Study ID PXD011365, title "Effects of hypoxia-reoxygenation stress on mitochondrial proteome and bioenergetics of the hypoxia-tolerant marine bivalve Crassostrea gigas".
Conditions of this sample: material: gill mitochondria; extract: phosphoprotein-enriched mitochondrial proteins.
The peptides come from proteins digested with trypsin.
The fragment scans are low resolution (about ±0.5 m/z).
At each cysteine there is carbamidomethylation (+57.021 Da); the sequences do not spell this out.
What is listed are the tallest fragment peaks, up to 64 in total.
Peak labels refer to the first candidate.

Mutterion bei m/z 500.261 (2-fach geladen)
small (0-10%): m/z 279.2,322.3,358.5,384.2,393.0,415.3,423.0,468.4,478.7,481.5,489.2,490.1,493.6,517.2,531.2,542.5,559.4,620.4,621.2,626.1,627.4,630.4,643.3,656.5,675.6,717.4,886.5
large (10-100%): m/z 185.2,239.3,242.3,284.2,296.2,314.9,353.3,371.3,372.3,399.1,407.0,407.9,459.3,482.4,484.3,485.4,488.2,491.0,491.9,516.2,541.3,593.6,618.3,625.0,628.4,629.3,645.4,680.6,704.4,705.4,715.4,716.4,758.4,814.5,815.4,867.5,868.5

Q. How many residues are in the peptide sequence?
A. Peptide length = 8 residues.

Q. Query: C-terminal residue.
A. Residue: asparagine (N).

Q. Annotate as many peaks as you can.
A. 491.0 = precursor-H2O²⁺ | 371.3 = b3 | 704.4 = b6 | 484.3 = b4 | 296.2 = y2 | 867.5 = b7 | 629.3 = y5 | 516.2 = y4 | 758.4 = y6 | 705.4 = b6 isotope | 541.3 = b5 | 353.3 = b3-H2O | 485.4 = b4 isotope | 372.3 = b3 isotope | 459.3 = y3 | 242.3 = b2 | 630.4 = y5 isotope | 886.5 = y7 | 279.2 = y2-NH3 | 517.2 = y4 isotope

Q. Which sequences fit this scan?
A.
1) LKELGYYN, 99%